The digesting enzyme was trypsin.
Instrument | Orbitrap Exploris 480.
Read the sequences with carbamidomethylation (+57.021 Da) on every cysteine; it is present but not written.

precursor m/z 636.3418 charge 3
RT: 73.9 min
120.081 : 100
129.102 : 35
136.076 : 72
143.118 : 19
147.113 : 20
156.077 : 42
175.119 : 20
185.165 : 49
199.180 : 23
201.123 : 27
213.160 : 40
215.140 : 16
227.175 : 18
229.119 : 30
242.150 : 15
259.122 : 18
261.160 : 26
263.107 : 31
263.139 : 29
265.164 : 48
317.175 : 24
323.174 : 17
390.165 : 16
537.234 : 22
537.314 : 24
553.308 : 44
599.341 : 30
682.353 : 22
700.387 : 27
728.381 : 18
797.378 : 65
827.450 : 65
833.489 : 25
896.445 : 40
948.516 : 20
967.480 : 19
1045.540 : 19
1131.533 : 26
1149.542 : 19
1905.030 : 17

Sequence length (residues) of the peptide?
Length: 18 residues.

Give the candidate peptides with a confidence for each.
VLASEVLDLAVDEGVQIH (99%)

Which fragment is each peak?
y1 = 156.077, a2 = 185.165, b2 = 213.160, y5 = 553.308, b6 = 599.341, y6 = 682.353, y7 = 797.378, b8 = 827.450, y8 = 896.445, y9 = 967.480

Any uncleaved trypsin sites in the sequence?
None present.

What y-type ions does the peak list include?
y1, y5, y6, y7, y8 and y9.